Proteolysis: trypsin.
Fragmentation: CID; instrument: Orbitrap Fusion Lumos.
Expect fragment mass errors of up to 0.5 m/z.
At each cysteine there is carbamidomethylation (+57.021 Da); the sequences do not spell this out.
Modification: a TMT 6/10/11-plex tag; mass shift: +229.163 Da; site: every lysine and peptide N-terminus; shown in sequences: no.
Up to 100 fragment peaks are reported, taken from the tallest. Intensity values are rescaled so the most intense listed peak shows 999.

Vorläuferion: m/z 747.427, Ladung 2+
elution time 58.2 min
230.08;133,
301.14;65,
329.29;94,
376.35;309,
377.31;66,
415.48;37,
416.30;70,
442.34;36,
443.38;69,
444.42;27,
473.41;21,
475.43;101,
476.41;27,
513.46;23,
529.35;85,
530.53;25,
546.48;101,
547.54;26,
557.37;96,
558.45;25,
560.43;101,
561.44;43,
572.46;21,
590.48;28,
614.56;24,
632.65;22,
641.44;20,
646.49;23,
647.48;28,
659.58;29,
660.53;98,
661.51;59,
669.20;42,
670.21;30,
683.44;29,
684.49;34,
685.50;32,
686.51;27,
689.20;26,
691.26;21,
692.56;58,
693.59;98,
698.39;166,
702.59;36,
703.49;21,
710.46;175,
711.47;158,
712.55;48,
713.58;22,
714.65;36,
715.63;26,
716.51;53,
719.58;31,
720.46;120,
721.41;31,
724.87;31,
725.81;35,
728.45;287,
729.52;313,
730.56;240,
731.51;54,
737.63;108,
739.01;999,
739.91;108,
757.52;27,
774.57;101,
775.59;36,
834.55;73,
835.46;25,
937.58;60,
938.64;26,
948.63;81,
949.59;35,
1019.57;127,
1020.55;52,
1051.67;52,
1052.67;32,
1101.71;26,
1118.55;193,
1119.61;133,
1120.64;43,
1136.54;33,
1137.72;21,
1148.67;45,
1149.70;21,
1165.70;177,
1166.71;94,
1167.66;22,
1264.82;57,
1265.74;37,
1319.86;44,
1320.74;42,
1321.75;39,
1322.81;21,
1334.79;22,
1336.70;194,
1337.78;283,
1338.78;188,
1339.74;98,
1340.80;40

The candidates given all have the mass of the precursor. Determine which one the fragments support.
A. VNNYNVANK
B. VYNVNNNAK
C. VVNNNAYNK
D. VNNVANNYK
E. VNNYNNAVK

E
In terms of matched b and y ions, the counts are 13 for A, 6 for B, 6 for C, 8 for D and 16 for E.

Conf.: 99%
Fragment assignments:
| m/z | ion |
|---|---|
| 329.29 | b_1 |
| 376.35 | y_1 |
| 377.31 | y_1 isotope |
| 443.38 | b_2 |
| 444.42 | b_2 isotope |
| 475.43 | y_2 |
| 476.41 | y_2 isotope |
| 529.35 | a_3 |
| 546.48 | y_3 |
| 547.54 | y_3 isotope |
| 557.37 | b_3 |
| 558.45 | b_3 isotope |
| 660.53 | y_4 |
| 720.46 | b_4 |
| 721.41 | b_4 isotope |
| 757.52 | y_5-NH3 |
| 774.57 | y_5 |
| 775.59 | y_5 isotope |
| 834.55 | b_5 |
| 835.46 | b_5 isotope |
| 937.58 | y_6 |
| 938.64 | y_6 isotope |
| 948.63 | b_6 |
| 949.59 | b_6 isotope |
| 1019.57 | b_7 |
| 1020.55 | b_7 isotope |
| 1051.67 | y_7 |
| 1052.67 | y_7 isotope |
| 1101.71 | b_8-NH3 |
| 1118.55 | b_8 |
| 1119.61 | b_8 isotope |
| 1148.67 | y_8-NH3 |
| 1149.70 | y_8-NH3 isotope |
| 1165.70 | y_8 |
| 1166.71 | y_8 isotope |